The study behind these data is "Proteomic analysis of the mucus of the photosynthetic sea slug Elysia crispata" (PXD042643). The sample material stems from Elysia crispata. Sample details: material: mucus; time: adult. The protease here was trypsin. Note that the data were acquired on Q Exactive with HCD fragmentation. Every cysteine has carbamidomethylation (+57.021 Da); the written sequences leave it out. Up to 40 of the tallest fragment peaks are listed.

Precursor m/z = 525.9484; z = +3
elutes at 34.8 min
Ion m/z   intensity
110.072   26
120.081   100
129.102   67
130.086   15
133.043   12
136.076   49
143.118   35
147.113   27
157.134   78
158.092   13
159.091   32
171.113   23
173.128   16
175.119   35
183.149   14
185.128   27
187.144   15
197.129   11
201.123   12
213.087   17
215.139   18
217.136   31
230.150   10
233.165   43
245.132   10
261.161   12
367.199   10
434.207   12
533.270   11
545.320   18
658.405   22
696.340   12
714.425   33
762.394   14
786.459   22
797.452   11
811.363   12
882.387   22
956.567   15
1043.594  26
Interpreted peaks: F immonium = 120.08 | y1-H2O = 129.10 | y1-NH3 = 130.09 | y1 = 147.11 | a2 = 233.17 | b2 = 261.16 | y7 = 714.43
Peptide: FIMLENNPSGGIRK
Est. probability: 0.60
Observed mass: 1574.823 Da